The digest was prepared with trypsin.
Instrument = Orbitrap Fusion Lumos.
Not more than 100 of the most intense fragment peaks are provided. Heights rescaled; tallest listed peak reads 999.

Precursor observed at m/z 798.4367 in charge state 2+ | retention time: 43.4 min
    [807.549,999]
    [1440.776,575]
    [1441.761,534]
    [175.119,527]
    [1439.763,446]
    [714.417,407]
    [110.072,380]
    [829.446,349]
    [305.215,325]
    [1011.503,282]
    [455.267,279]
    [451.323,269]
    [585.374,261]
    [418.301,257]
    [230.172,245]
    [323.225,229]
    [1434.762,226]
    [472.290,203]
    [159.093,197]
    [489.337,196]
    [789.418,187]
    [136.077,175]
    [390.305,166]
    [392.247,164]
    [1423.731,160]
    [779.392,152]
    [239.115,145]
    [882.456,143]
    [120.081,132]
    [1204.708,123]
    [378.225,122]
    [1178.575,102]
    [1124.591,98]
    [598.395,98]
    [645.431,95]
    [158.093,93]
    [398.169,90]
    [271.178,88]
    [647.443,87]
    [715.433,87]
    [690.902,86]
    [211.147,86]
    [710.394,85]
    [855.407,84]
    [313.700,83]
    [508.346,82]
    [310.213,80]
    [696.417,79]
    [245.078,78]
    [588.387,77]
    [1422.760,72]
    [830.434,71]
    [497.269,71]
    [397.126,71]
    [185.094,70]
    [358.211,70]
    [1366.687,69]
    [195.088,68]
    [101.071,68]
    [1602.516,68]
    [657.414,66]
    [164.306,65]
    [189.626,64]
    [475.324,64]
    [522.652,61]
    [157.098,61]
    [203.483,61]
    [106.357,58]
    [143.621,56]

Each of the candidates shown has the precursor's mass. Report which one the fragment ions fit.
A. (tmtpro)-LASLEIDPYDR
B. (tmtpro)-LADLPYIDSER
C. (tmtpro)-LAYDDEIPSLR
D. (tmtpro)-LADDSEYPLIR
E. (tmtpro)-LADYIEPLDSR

C ((tmtpro)-LAYDDEIPSLR). b and y ions matched to peaks: 4 for A, 4 for B, 11 for C, 4 for D and 5 for E.

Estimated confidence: 99%
Annotation: 136.08 is imm Y | 158.09 is y1-NH3 | 175.12 is y1 | 271.18 is y2-NH3 | 305.22 is whole tag | 358.21 is y3-NH3 | 390.31 is a1 | 418.30 is b1 | 455.27 is y4-NH3 | 472.29 is y4 | 489.34 is b2 | 585.37 is y5 | 714.42 is y6 | 829.45 is y7 | 882.46 is b5 | 1011.50 is b6 | 1124.59 is b7 | 1178.58 is y10